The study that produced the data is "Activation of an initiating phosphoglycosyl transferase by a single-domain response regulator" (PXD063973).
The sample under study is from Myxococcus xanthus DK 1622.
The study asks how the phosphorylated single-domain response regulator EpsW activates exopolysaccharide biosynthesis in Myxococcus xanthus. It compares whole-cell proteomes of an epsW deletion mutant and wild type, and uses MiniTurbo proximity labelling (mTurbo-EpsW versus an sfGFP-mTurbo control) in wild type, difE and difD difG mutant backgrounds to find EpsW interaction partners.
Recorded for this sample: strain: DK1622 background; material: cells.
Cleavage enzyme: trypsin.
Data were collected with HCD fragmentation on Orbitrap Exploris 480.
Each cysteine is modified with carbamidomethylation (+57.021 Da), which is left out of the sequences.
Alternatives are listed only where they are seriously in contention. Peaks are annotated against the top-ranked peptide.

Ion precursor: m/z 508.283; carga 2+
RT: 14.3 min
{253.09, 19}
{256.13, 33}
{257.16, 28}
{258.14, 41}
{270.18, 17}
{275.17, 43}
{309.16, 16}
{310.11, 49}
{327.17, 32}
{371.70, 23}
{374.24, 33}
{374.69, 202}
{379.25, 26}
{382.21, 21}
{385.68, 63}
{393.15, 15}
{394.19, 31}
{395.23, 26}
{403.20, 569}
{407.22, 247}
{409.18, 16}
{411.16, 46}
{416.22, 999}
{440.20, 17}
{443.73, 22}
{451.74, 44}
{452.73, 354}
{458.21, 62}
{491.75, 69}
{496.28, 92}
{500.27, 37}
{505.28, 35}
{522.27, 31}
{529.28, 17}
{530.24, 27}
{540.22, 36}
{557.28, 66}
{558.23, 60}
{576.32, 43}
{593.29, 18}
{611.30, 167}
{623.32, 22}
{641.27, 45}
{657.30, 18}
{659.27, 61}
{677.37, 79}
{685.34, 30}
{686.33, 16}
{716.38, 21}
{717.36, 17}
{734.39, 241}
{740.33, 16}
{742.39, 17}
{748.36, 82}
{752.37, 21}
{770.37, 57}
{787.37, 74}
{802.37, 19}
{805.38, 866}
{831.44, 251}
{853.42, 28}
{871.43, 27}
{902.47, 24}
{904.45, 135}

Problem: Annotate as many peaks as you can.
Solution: 275.17 (y2 +QK), 374.24 (y3 +V), 505.28 (y4 +M), 576.32 (y5 +A), 677.37 (y6 +T), 734.39 (y7 +G), 831.44 (y8 +P), 416.22 (y8(2+)), 902.47 (y9 +A), 451.74 (y9(2+)), 257.16 (y2-18), 258.14 (y2-17), 716.38 (y7-18), 717.36 (y7-17), 407.22 (y8-18(2+)), 256.13 (int(PGT)), 327.17 (int(APGT)), 458.21 (int(PGTAM)), 557.28 (int(PGTAMV))

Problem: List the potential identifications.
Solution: IAPGTAMVQK
Confidence in the match: confident

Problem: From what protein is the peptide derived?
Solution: 2-oxoisovalerate dehydrogenase subunit alpha (MXAN_4564, Q1D3P1), residues 141 to 150.

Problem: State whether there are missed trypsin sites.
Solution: Missed cleavages: none.

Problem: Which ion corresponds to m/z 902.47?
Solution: It is y9 at m/z 902.47: the last 9 residues (APGTAMVQK), charge 1+.

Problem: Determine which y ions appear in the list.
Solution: y2, y3, y4, y5, y6, y7, y8 and y9.